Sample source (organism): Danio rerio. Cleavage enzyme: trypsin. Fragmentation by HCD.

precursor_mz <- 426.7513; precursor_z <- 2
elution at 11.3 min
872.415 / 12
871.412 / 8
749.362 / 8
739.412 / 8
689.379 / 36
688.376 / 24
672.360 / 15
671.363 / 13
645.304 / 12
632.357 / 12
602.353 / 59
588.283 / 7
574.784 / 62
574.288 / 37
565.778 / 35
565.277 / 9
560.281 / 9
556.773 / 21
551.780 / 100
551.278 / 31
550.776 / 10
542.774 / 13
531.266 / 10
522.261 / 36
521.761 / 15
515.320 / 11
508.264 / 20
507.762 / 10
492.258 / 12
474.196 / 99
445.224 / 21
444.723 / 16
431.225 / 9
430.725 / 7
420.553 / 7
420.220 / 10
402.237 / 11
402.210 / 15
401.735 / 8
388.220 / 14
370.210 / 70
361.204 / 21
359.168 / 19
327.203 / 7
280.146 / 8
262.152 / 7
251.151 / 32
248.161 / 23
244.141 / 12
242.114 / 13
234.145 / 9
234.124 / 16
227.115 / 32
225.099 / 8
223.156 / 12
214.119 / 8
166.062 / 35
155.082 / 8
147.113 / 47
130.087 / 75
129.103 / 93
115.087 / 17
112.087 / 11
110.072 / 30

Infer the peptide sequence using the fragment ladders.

The precursor at m/z 426.7513 with charge 2+ has a neutral mass of 851.488 Da.

y series (read from the C-terminus; start 19.018, water plus a proton):
y1 147.113: +128.095 = K
y2 248.161: +101.048 = T
y? 515.320: +267.159 = an unresolved gap
y? 602.353: +87.033 = S
y? 739.412: +137.059 = H
Remaining mass between the last y ion and MH+: 113.08 = L/I

Here is the b series, read from the N-terminus and starting from a proton (1.007):
b2 251.151: +250.144 = a gap that could be H + L/I
b? 492.258: +241.107 = an unresolved gap
Mass difference, last b ion to MH+ minus H2O: 342.23 = an unresolved gap

b 492.258 plus y 515.320 differs from the neutral mass plus two protons by 154.08 = a gap that could be G + P
b 492.258 plus y 248.161 differs from the neutral mass plus two protons by 113.08 = L/I

Together the steps give LHS(154.08 Da)LTK, with each open stretch written as its mass. Each L may be isoleucine.

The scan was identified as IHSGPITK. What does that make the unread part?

154.08 Da is GP, whose residues add up to 154.074.
The peptide's calculated mass is 851.487 Da.

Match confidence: very high, 99%
Assignments: 147.113: y1 | 248.161: y2 | 515.320: y5 | 602.353: y6 | 739.412: y7 | 370.210: y7^2+ | 251.151: b2 | 492.258: b5 | 129.103: y1-H2O | 130.087: y1-NH3 | 361.204: y7-H2O^2+ | 688.376: b7-H2O | 223.156: a2 | 242.114: internal-SGP | 110.072: imm. H